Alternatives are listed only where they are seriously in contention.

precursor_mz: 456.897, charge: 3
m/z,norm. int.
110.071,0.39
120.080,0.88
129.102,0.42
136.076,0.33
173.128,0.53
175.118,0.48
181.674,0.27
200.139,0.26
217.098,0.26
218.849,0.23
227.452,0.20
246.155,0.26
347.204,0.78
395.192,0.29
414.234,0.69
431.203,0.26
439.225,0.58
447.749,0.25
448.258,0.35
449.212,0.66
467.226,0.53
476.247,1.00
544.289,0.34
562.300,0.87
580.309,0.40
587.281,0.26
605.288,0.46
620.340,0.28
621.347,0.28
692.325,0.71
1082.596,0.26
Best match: ELHSLPSEETAR
Confidence: 0.99
Formula: C57H93N17O22 | Monoisotopic mass: 1367.6681 Da | Share of listed intensity explained: 52% | Measured neutral mass: 1367.669 Da | Order not shown by the fragments: E1-S4
Ions assigned:
  175.118 y1
  246.155 y2
  347.204 y3
  476.247 y4
  605.288 y5
  692.325 y6
  395.192 y7(2+)
  467.226 b4
  580.309 b5
  587.281 y5-H2O
  449.212 b4-H2O
  562.300 b5-H2O
  110.071 imm(H)

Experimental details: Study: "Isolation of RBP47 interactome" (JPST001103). Organism of origin: Arabidopsis thaliana. The sample: material: leaf; extract: anti-GFP immunoprecipitate, on-bead tryptic digest. For digestion, trypsin was used. Run on LTQ Orbitrap.